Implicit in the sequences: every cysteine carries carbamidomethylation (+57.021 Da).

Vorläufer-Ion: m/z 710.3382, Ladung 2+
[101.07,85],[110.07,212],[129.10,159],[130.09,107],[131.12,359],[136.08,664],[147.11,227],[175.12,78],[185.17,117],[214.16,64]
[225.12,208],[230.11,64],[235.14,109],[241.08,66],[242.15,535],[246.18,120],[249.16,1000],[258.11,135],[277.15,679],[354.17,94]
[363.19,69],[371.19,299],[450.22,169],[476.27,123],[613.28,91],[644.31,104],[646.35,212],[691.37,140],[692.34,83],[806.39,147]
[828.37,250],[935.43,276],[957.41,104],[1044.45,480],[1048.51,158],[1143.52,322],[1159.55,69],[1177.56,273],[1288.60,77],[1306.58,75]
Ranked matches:
1. IYVSEGGTYSSEK (prob. 99%)
Modifications: none | Chemical formula: C62H94N14O24 | Theoretical neutral mass: 1418.6565 Da | Share of listed intensity explained: 51% | Cleavages seen: 9 of 12 | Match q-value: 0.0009 | Protein's organism: Caenorhabditis elegans | Precursor neutral mass: 1418.662 Da | Residues whose order the peaks leave open: G6-T8, S11-E12
Marked peaks: y1-H2O = 129.10 | y1-NH3 = 130.09 | imm. Y = 136.08 | y1 = 147.11 | a2 = 249.16 | b2 = 277.15 | y3 = 363.19 | y4 = 450.22 | y5 = 613.28 | y8 = 828.37 | y9 = 957.41 | y10 = 1044.45 | y11 = 1143.52 | y12 = 1306.58

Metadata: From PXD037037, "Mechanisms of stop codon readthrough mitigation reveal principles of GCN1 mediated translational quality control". The study covers Caenorhabditis elegans and Homo sapiens. The sample was digested using trypsin. MS instrument: Q Exactive HF | fragmentation: HCD.